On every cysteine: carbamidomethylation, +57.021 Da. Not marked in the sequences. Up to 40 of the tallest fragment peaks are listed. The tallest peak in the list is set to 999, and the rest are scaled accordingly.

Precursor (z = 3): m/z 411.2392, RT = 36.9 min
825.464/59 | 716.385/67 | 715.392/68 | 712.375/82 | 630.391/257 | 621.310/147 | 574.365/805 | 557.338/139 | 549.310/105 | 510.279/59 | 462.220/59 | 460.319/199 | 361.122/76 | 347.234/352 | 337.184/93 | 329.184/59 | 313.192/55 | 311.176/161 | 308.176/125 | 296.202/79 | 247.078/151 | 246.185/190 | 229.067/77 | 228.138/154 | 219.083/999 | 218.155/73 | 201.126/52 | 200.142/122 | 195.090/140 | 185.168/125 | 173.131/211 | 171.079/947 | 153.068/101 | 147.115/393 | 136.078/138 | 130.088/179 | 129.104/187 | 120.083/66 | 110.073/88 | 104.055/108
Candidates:
1. VIGHIYPAYAK	very strong
Chemical formula: C60H90N14O14; Error: +15.9 ppm; Matched intensity: 22%; Bonds covered: 6 of 10; Source protein: Glycerol-3-phosphate acyltransferase (plsY, A0A1D2L603); Taxon: Brochothrix thermosphacta; Observed mass: 1230.696 Da
Interpreted peaks: 110.073 (imm(H)) | 129.104 (y1-H2O) | 130.088 (y1-NH3) | 136.078 (imm(Y)) | 147.115 (y1) | 185.168 (a2) | 200.142 (y2-H2O) | 201.126 (y2-NH3) | 218.155 (y2) | 510.279 (y9²⁺) | 549.310 (y5) | 712.375 (y6) | 825.464 (y7)

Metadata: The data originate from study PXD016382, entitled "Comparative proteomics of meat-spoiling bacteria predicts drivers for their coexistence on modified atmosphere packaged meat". Protease for the digest: trypsin. Acquisition details: instrument Q Exactive HF-X, fragmentation HCD.